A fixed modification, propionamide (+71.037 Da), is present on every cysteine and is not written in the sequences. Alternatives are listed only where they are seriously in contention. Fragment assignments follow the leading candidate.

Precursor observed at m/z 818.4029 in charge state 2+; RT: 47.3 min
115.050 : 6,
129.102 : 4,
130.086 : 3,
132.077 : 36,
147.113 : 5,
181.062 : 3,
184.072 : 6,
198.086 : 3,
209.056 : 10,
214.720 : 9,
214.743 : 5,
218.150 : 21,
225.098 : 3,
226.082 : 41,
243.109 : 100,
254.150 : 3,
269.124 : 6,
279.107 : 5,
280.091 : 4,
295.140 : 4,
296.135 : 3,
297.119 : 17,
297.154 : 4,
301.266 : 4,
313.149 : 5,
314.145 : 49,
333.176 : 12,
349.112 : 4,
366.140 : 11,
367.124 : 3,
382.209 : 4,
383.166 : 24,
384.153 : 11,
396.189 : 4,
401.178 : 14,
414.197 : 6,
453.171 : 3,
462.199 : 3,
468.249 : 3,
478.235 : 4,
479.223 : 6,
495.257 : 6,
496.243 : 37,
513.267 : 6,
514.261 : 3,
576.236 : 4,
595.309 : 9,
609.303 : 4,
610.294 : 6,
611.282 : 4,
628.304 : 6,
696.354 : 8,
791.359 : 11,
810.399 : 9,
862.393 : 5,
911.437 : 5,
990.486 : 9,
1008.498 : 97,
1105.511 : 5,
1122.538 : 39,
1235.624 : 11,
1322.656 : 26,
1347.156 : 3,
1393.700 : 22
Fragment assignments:
ion	m/z
y1 +K	147.113
y2 +A	218.150
y3 +D	333.176
y4 +Y	496.243
y5 +V	595.309
y6 +T	696.354
y7 +N	810.399
y8 +T	911.437
y9 +P	1008.498
y10 +N	1122.538
y11 +L	1235.624
y12 +S	1322.656
y13 +A	1393.700
b2 +NQ	243.109
b3 +A	314.145
b4 +S	401.178
b5 +L	514.261
b6 +N	628.304
y1-H2O	129.102
y1-NH3	130.086
y9-H2O	990.486
y10-NH3	1105.511
b2-H2O	225.098
b2-NH3	226.082
b3-H2O	296.135
b3-NH3	297.119
b4-H2O	383.166
b4-NH3	384.153
b6-H2O	610.294
b6-NH3	611.282
int. NPT-H2O	295.140
int. NPT	313.149
int. PTNT	414.197
int. PTNTV	513.267
Possible peptides:
#1 NQASLNPTNTVYDAK, probability 99%
Explained intensity: 77% | Source protein: Uncharacterized protein (PANT1444_LOCUS8548, A0A7S0EII7) | Location: 98-112 | Observed mass: 1634.791 Da | Residues whose order the peaks leave open: N1-Q2

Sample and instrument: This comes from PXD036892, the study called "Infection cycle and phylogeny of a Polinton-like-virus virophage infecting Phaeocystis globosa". Sample details: method: Q Exactive HF. Proteins were subjected to digestion with trypsin. Fragmentation was carried out by HCD.